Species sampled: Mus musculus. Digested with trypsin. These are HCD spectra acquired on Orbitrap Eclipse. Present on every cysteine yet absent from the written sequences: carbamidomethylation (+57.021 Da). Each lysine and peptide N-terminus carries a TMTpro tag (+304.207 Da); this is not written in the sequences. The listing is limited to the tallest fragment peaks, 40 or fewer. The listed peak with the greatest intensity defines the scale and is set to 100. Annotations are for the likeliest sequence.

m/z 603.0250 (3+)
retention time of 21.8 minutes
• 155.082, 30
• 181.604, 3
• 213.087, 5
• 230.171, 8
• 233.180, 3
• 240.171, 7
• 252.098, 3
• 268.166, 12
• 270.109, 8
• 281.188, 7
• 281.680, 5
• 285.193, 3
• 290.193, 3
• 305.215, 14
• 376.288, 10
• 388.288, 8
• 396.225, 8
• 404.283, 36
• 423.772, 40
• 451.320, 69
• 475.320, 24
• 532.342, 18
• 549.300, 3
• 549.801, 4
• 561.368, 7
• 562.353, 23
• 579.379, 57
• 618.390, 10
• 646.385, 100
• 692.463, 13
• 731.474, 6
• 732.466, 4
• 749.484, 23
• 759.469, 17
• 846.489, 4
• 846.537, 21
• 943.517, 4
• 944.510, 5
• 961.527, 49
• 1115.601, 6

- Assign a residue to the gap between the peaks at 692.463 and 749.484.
  Measured gap 57.021 versus residue mass 57.021: a match to glycine (G).

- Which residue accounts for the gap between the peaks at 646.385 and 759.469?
  That is a gap of 113.084, so it matches leucine or isoleucine (L/I) (residue mass 113.084).

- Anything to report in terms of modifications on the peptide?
  No, there is none to report.

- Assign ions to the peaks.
  y1 = 451.320; y2 = 579.379; y2++ = 290.193; y3 = 692.463; y4 = 749.484; y5 = 846.537; y5++ = 423.772; b1 = 404.283; b2 = 475.320; b3 = 532.342; b4 = 646.385; b5 = 759.469; b7 = 961.527; b9 = 1115.601; y2-H2O = 561.368; y2-NH3 = 562.353; y2-NH3++ = 281.680; y4-H2O = 731.474; b7-H2O = 943.517; b7-NH3 = 944.510; a1 = 376.288; a4 = 618.390; int. PG = 155.082; int. DP = 213.087; int. PGL = 268.166; int. DPG = 270.109; int. PGLQ = 396.225; tag ion = 305.215

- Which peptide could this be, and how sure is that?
  VAGNISDPGLQK - 99%

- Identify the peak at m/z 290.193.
  m/z 290.193 corresponds to y2++, i.e. the last 2 residues (QK), charge 2+.

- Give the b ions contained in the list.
  b1, b2, b3, b4, b5, b7 and b9.